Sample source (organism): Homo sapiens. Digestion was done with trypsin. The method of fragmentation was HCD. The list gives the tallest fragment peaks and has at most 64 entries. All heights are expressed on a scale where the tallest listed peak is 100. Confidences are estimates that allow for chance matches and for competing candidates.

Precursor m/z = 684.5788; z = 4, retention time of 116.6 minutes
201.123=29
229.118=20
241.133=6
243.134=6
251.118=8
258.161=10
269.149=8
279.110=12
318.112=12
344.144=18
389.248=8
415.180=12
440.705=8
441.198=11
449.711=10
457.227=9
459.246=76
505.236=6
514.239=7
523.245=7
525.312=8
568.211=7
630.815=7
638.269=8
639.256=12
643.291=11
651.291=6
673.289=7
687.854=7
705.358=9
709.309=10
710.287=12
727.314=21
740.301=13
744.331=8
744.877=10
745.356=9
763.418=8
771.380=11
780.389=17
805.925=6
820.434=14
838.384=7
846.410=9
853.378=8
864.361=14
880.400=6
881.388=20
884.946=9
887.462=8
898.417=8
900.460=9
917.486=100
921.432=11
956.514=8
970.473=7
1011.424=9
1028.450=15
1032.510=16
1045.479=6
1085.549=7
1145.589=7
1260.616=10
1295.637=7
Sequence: QQFHDAK(carb)FMADIDLDPGC(cam)TLNKK 60% / (carb)-QQFHDAKFMADIDLDPGC(cam)TLNKK 40%
Species: Homo sapiens; Precursor neutral mass: 2734.286 Da
Peaks accounted for (first sequence): 917.486 (y8), 459.246 (y8^2+), 201.123 (DI-28 internal), 727.314 (b6), 881.388 (b7-17), 229.118 (DI internal), 344.144 (DID internal), 780.389 (y14^2+), 1032.510 (y9), 1028.450 (b8-17), 820.434 (y7), 318.112 (MAD internal), 710.287 (b6-17), 415.180 (ADID internal), 639.256 (b5-17), 441.198 (b7-17^2+), 771.380 (y14-18^2+), 709.309 (b6-18), 744.877 (y13^2+), 449.711 (b7^2+), 1260.616 (y11), 900.460 (y8-17), 457.227 (DIDL internal), 763.418 (y6), 389.248 (y3), 898.417 (b7), 440.705 (b7-18^2+), 638.269 (b5-18), 673.289 (b11-17^2+), 1145.589 (y10), 630.815 (y11^2+), 523.245 (b8^2+), 514.239 (b8-18^2+), 880.400 (b7-18), 505.236 (DAK(carb)F internal), 1045.479 (b8)